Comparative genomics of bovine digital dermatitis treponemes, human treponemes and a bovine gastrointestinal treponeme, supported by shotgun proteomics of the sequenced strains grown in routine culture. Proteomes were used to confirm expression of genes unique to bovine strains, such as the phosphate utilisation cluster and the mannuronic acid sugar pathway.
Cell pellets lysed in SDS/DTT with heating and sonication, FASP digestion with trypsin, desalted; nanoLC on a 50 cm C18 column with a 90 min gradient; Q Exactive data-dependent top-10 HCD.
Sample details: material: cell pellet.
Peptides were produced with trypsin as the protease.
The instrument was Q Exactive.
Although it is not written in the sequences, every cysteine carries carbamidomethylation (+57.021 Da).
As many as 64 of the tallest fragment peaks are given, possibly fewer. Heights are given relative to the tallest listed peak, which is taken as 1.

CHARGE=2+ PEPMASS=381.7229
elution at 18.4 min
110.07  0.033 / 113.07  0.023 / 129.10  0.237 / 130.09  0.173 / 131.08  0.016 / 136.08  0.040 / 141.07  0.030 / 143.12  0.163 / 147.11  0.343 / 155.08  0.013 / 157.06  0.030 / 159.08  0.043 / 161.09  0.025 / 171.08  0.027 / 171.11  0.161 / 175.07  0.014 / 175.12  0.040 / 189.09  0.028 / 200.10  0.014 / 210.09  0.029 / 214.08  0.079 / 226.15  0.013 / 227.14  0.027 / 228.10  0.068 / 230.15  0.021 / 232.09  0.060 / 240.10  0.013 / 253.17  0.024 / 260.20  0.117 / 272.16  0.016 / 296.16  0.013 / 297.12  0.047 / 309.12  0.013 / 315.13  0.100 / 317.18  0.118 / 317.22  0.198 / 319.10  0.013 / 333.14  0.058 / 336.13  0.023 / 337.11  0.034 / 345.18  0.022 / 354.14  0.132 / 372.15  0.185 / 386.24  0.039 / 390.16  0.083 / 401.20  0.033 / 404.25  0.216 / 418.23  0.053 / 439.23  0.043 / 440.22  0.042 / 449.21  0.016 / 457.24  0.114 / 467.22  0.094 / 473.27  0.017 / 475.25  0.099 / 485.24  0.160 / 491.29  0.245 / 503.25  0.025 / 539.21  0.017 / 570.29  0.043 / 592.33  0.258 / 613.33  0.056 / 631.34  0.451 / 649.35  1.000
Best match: IGTSSGIK (prob. 99%)
Monoisotopic mass: 761.4283 Da | Mass error: +3.8 ppm | Matched intensity: 73% | Stretches of unproven order: none
What each peak is: y1-H2O at 129.10, y1-NH3 at 130.09, internal GT-CO at 131.08, internal GT-H2O at 141.07, a2 at 143.12, y1 at 147.11, internal SS-H2O at 157.06, internal GT at 159.08, internal TS-CO at 161.09, internal TS-H2O at 171.08, b2 at 171.11, internal SS at 175.07, internal TS at 189.09, internal SSG-H2O at 214.08, internal SSG at 232.09, y2 at 260.20, b3 at 272.16, y3 at 317.22, internal GTSS at 333.14, internal SSGI at 345.18, y4-H2O at 386.24, y4 at 404.25, y5-H2O at 473.27, a6 at 475.25, b6-H2O at 485.24, y5 at 491.29, b6 at 503.25, y6 at 592.33, y7-H2O at 631.34, y7 at 649.35